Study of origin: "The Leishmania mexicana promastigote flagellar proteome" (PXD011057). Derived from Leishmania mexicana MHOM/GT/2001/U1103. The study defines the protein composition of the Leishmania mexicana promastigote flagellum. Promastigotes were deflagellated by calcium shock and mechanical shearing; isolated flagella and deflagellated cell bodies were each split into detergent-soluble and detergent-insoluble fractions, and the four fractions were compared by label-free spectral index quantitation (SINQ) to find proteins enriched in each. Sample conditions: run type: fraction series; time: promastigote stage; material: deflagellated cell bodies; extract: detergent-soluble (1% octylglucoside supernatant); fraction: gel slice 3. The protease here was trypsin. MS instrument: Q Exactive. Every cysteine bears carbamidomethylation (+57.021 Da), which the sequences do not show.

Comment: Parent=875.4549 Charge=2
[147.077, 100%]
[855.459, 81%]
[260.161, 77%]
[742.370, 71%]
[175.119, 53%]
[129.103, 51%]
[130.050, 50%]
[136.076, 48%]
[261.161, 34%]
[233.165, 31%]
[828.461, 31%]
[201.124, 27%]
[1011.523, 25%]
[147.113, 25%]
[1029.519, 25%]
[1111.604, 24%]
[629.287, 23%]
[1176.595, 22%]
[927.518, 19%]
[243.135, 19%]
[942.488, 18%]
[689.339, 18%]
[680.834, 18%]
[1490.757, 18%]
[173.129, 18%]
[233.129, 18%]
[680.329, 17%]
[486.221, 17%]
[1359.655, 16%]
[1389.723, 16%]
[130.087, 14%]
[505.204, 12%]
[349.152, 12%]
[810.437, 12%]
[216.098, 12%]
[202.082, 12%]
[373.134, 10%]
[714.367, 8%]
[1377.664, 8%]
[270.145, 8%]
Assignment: KQNEEIISSFNSLLQ
Est. probability: 99%
Modified residues: none | Elemental formula: C76H124N20O27 | Monoisotopic mass: 1748.8945 Da | Precursor error: +0.4 ppm | Bonds covered: 9 of 14 | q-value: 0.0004 | From protein: H(+)-transporting two-sector ATPase (LMXM_33_3670, E9B5F8) | Species: Leishmania mexicana | Stretches of unproven order: K1-E5, N11-S12
Peak labels:
[147.077, 100%] y1
[855.459, 81%] b7
[260.161, 77%] y2
[742.370, 71%] b6
[175.119, 53%] ?
[129.103, 51%] ?
[130.050, 50%] y1-17
[136.076, 48%] ?
[261.161, 34%] ?
[233.165, 31%] ?
[828.461, 31%] ?
[201.124, 27%] int(IS)
[1011.523, 25%] b9-18
[147.113, 25%] ?
[1029.519, 25%] b9
[1111.604, 24%] ?
[629.287, 23%] b5
[1176.595, 22%] b10
[927.518, 19%] ?
[243.135, 19%] y2-17
[942.488, 18%] b8
[689.339, 18%] b12^2
[680.834, 18%] b12-17^2
[1490.757, 18%] b13
[173.129, 18%] int(IS-28)
[233.129, 18%] ?
[680.329, 17%] b12-18^2
[486.221, 17%] int(NEEI)
[1359.655, 16%] b12-18
[1389.723, 16%] ?
[130.087, 14%] ?
[505.204, 12%] ?
[349.152, 12%] int(SFN)
[810.437, 12%] ?
[216.098, 12%] ?
[202.082, 12%] int(NS)
[373.134, 10%] int(NEE)
[714.367, 8%] ?
[1377.664, 8%] b12
[270.145, 8%] ?